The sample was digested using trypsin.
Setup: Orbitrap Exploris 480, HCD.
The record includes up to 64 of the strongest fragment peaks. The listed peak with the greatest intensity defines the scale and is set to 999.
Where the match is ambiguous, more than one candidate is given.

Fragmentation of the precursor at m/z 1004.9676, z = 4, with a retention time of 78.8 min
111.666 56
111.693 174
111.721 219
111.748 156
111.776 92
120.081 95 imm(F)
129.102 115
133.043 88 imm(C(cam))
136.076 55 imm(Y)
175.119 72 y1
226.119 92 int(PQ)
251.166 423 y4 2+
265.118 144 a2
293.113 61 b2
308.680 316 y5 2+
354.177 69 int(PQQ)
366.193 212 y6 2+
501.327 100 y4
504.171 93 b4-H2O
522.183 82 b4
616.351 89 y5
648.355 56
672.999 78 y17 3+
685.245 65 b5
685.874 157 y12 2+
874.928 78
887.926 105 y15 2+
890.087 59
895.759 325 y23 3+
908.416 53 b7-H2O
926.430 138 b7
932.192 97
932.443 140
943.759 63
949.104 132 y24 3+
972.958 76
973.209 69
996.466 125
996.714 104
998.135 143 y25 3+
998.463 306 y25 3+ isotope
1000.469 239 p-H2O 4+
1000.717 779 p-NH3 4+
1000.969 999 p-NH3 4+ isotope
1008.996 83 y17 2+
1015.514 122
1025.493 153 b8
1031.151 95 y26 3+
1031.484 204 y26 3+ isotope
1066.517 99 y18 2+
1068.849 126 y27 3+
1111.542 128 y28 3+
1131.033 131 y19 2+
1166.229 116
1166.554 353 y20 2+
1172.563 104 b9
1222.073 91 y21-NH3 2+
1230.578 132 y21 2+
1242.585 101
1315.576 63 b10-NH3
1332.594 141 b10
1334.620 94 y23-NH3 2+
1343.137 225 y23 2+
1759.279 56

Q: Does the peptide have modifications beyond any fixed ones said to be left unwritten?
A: Yes - carbamidomethylation on C10 and carbamidomethylation on C19.

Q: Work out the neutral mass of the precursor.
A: In daltons, 4015.841, from (m/z − 1.00728) × 4.

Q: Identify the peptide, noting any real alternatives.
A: EYNDYKLVFC[+57.0215]PQQAEDNKC[+57.0215]EDIGIQIDDDGIRR
Confidence in the match: confident, 99%

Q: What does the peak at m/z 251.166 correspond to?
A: m/z 251.166: y4 2+, the last 4 residues (GIRR), charge 2+.